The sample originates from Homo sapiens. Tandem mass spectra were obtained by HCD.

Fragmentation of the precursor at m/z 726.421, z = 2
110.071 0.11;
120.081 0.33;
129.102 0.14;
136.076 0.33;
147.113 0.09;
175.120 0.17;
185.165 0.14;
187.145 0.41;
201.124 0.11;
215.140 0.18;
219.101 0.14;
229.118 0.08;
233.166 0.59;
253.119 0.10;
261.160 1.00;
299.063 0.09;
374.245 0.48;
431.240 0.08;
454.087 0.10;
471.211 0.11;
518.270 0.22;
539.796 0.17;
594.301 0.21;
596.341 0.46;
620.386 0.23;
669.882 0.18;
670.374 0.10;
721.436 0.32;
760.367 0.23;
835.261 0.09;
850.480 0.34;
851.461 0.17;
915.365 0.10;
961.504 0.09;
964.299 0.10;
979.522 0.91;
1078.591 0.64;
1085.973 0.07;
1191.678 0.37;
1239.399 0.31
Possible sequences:
* LFLVEETGLFRK: 99%
Monoisotopic mass: 1450.8184 Da
Ions assigned: immonium F (120.08); y1-H2O (129.10); y1 (147.11); internal-VE-CO (201.12); internal-VE (229.12); a2 (233.17); b2 (261.16); b3 (374.25); y9(2+) (539.80); y10(2+) (596.34); y5 (620.39); y11(2+) (669.88); y6 (721.44); y7 (850.48); y8-H2O (961.50); y8 (979.52); y9 (1078.59); y10 (1191.68)